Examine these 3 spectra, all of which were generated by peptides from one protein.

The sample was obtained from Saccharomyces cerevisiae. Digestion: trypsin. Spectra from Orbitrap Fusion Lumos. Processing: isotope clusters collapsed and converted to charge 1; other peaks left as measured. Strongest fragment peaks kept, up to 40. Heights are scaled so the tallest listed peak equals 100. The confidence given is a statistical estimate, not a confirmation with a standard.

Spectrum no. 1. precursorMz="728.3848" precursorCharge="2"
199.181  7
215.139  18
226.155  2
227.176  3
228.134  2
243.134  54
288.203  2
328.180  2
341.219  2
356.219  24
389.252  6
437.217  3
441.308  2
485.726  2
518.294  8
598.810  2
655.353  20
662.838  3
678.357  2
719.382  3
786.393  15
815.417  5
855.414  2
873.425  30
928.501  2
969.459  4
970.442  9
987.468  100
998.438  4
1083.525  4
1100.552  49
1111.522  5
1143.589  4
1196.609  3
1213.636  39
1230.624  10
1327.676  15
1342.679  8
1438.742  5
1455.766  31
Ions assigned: y2 +IR at 288.203, y3 +T at 389.252, y4 +E at 518.294, y5 +H at 655.353, y6 +M at 786.393, y7 +S at 873.425, y7²⁺ at 437.217, y8 +N at 987.468, y9 +I at 1100.552, y10 +L at 1213.636, y11 +E at 1342.679, b2 +LE at 243.134, b3 +L at 356.219, y7-H2O at 855.414, y8-H2O at 969.459, y8-NH3 at 970.442, y8-NH3²⁺ at 485.726, y9-NH3 at 1083.525, y10-NH3 at 1196.609, y10-NH3²⁺ at 598.810, y11-H2O²⁺ at 662.838, a2 at 215.139, parent-H2O²⁺ at 719.382, parent at 1455.766, int(LI-CO) at 199.181, int(LI) at 227.176, int(IN) at 228.134, int(LIN) at 341.219
Candidate: LELINSMHETIR
Match confidence: high
Could also be: nothing close

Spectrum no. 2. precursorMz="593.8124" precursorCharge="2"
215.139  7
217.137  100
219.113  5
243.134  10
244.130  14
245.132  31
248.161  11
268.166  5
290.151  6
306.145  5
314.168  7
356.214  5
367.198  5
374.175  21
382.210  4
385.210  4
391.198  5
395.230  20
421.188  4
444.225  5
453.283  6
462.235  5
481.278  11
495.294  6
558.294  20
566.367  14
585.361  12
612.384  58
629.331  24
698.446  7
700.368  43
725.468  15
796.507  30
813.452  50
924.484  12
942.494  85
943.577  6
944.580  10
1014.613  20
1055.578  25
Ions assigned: y2 +TK at 248.161, y3 +F at 395.230, y6 +AAY at 700.368, y7 +L at 813.452, y8 +E at 942.494, y9 +L at 1055.578, b2 +ML at 245.132, b3 +E at 374.175, b5 +LA at 558.294, b6 +A at 629.331, y8-H2O at 924.484, a2 at 217.137, int(LE-CO) at 215.139, int(LE) at 243.134, int(AAY) at 306.145, int(ELAA) at 385.210
Candidate: MLELAAYFTK
Match confidence: high
Could also be: nothing close

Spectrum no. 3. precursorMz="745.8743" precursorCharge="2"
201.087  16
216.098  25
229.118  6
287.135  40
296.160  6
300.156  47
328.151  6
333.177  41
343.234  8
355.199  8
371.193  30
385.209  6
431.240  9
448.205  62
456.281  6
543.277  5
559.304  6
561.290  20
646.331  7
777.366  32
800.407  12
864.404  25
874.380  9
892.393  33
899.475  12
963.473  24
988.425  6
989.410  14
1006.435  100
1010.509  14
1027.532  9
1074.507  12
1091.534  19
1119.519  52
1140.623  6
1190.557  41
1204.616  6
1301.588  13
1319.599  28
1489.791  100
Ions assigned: y3 +HFK at 431.240, y4 +Q at 559.304, y5 +S at 646.331, y7 +AM[Oxidation] at 864.404, y8 +V at 963.473, y9 +Q at 1091.534, y10 +L at 1204.616, b2 +TN at 216.098, b3 +A at 287.135, y7-CH4SO at 800.407, y8-CH4SO at 899.475, y9-CH4SO at 1027.532, y9-NH3 at 1074.507, y10-CH4SO at 1140.623
Candidate: TNALQVAM[Oxidation]SQHFK
Match confidence: high
Could also be: nothing close

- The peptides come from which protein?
  Coatomer subunit alpha (COP1, P53622).

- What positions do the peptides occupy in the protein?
  LELINSMHETIR (522-533), MLELAAYFTK (1065-1074), TNALQVAMSQHFK (1083-1095).

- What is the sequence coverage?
  35 of 1201 residues; coverage 3%.